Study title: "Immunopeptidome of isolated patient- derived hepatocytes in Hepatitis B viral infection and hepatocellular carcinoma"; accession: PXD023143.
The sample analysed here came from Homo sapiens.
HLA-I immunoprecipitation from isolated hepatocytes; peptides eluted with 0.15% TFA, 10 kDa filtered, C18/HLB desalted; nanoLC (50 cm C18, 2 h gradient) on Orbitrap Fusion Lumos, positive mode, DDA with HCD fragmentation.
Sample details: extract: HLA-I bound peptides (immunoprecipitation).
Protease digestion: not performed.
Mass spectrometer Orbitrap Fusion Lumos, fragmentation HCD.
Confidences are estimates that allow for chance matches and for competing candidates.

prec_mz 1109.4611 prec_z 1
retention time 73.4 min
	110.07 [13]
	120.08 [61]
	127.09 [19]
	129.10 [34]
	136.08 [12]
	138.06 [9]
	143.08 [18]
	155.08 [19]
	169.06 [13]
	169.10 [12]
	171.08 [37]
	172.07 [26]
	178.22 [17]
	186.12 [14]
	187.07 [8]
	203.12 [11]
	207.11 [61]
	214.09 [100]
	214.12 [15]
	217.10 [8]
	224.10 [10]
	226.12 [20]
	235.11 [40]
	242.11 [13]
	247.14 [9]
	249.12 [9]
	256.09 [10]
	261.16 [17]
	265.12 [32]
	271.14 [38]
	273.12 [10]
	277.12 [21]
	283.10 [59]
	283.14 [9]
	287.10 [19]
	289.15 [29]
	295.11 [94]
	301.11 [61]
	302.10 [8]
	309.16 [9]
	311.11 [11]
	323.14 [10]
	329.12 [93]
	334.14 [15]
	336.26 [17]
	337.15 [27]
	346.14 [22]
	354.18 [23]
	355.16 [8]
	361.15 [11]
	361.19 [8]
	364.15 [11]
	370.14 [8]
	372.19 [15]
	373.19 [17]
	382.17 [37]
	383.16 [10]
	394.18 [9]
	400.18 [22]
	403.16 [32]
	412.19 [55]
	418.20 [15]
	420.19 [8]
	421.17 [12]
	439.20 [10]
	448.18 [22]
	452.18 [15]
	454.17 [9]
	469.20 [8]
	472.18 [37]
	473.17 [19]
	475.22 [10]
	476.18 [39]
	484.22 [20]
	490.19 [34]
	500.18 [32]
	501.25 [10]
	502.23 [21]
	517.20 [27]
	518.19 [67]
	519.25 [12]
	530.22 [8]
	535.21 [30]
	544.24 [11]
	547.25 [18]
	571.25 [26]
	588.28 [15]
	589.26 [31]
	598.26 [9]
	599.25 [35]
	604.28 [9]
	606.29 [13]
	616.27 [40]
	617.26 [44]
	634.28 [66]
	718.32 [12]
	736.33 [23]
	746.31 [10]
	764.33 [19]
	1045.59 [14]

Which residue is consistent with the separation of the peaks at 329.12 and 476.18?
The spacing of 147.06 matches phenylalanine (F), whose residue mass is 147.07.

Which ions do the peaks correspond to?
  329.12 y2
  476.18 y3
  746.31 y6
  235.11 b2
  364.15 b3
  421.17 b4
  535.21 b5
  634.28 b6
  265.12 y2-CH4SO
  311.11 y2-H2O
  412.19 y3-CH4SO
  403.16 b4-H2O
  517.20 b5-H2O
  518.19 b5-NH3
  616.27 b6-H2O
  617.26 b6-NH3
  764.33 b7-NH3
  207.11 a2
  606.29 a6
  271.14 int GNV
  283.10 int EGN-H2O
  301.11 int EGN
  334.14 int FEG
  361.19 int NVF
  394.18 int VFM(ox)
  400.18 int EGNV
  448.18 int FEGN
  120.08 immonium F
  136.08 immonium Y

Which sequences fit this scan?
SFEGNVFM(ox)Y
How sure: almost certain, 99%

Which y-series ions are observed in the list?
y2, y3 and y6.

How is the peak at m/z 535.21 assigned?
m/z 535.21 corresponds to b5, i.e. the first 5 residues (SFEGN), charge 1+.